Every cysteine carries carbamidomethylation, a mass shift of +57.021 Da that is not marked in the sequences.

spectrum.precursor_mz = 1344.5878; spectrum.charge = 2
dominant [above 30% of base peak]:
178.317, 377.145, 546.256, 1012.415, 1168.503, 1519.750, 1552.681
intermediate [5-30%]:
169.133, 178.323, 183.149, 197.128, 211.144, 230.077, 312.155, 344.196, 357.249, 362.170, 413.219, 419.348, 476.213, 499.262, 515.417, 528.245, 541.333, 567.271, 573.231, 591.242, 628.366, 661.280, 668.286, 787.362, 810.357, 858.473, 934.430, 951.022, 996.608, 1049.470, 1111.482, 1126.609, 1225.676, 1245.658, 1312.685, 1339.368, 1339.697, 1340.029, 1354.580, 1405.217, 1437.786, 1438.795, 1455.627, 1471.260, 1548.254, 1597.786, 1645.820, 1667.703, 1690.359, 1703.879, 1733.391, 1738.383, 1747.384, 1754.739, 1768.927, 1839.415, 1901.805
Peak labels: 1552.681 [y13]; 377.145 [b3]; 1168.503 [y10]; 1012.415 [y8]; 546.256 [int PVFSD]; 1354.580 [y11]; 230.077 [b2]; 1901.805 [y16]; 1754.739 [y15]; 810.357 [y6]; 567.271 [y4]; 787.362 [b7]; 197.128 [int PV]; 1049.470 [y18++]; 1667.703 [y14]; 1111.482 [y9]; 312.155 [int VDP]; 934.430 [b8]; 362.170 [int DFV]; 591.242 [b5]; 169.133 [int PV-CO]; 476.213 [b4]; 1455.627 [y12]; 573.231 [b5-H2O]; 344.196 [int PVF]
Interpretation: NDFVDPVFSDPTWGVSDQDMFNR
ID confidence: 0.99
Lower-ranked matches: none
Elemental formula: C119H166N30O40S; Calculated mass: 2687.1598 Da; Residues the ladder does not order: N1-D2, P6-V7, S16-D17, Q18-D19, M20-R23

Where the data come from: Sample conditions: organism: Homo sapiens; method: Orbitrap Fusion Lumos, trypsin digest, EThcD. The protein sample was treated with trypsin for digestion. The experiment used HCD for fragmentation.